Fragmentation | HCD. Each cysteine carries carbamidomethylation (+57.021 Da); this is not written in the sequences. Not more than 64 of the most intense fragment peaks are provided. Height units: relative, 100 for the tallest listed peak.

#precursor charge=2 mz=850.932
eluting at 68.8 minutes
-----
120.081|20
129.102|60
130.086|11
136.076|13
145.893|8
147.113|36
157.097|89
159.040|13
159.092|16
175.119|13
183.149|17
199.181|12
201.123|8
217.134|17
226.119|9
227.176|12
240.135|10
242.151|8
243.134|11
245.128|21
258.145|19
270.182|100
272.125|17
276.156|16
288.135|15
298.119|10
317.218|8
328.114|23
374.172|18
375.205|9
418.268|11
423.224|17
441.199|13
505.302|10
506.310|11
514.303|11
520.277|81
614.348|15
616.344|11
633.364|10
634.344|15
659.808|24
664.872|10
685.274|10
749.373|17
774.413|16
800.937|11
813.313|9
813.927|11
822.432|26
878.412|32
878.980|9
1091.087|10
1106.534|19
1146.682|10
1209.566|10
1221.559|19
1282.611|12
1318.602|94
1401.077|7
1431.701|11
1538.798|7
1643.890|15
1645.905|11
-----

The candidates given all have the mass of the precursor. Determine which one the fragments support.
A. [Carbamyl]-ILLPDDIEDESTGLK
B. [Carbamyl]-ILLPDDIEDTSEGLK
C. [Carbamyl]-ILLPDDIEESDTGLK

[Carbamyl]-ILLPDDIEDESTGLK (A). Series b and y, matched ions: 14 for A, 12 for B and 12 for C.

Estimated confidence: 0.99
Explained peaks: 129.10 is a1, 130.09 is y1-NH3, 147.11 is y1, 157.10 is b1, 199.18 is int(LL-CO), 227.18 is int(LL), 243.13 is int(IE), 270.18 is b2, 317.22 is y3, 328.11 is int(PDD), 418.27 is y4, 441.20 is int(LPDD), 505.30 is y5, 634.34 is y6, 659.81 is y12^2, 685.27 is int(PDDIED), 749.37 is y7, 878.41 is y8, 1106.53 is y10, 1221.56 is y11, 1318.60 is y12, 1431.70 is y13